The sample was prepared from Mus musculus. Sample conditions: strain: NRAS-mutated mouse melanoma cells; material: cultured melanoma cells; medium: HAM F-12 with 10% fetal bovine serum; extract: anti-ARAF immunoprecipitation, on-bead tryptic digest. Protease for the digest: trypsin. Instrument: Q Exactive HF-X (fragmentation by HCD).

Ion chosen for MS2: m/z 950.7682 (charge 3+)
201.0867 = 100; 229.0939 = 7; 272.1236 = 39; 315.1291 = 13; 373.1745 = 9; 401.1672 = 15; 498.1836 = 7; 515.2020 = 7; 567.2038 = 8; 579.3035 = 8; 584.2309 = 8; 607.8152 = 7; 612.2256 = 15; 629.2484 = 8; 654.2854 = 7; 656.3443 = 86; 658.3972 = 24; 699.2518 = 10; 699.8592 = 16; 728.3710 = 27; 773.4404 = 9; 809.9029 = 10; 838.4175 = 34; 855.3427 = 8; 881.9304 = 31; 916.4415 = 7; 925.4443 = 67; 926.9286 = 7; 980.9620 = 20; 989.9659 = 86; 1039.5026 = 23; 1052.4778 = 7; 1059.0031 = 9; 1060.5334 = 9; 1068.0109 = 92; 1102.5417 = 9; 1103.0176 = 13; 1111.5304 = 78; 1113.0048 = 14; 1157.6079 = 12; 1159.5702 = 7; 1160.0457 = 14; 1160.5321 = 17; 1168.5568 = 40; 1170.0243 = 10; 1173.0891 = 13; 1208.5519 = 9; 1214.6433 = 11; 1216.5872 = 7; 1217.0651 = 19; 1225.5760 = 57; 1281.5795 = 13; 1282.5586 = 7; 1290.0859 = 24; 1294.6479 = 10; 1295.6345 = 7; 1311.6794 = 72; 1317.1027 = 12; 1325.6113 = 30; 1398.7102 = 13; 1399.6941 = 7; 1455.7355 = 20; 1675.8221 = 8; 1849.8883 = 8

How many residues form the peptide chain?
It contains 28 residues.

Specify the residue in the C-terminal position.
K, that is, lysine.

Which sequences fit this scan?
AEAENNSGVESSGYGSPGPTWDRGANLK (very high)

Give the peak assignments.
b2 = 201.09, int NN = 229.09, b3 = 272.12, int AEN = 315.13, a4 = 373.17, b4 = 401.17, b5-NH3 = 498.18, b5 = 515.20, y10++ = 579.30, y11++ = 607.82, b6-NH3 = 612.23, b6 = 629.25, int PGPTWD = 654.29, y12++ = 656.34, y6 = 658.40, b7-NH3 = 699.25, y13++ = 699.86, y14++ = 728.37, y15++ = 809.90, y16++ = 838.42, b9-NH3 = 855.34, y17++ = 881.93, y18-H2O++ = 916.44, y18++ = 925.44, y19-H2O++ = 980.96, y19++ = 989.97, y20++ = 1039.50, y21-H2O++ = 1059.00, y21++ = 1068.01, y22-NH3++ = 1103.02, y22++ = 1111.53, y10 = 1157.61, y23-NH3++ = 1160.05, y23++ = 1168.56, y11 = 1214.64, y24-NH3++ = 1217.07, y24++ = 1225.58, y25-NH3++ = 1281.58, y25++ = 1290.09, y12-NH3 = 1294.65, y12 = 1311.68, y26-NH3++ = 1317.10, y26++ = 1325.61, y13 = 1398.71, y14 = 1455.74, y16 = 1675.82, y18 = 1849.89

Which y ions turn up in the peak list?
y6, y10, y11, y12, y13, y14, y15, y16, y17, y18, y19, y20, y21, y22, y23, y24, y25 and y26.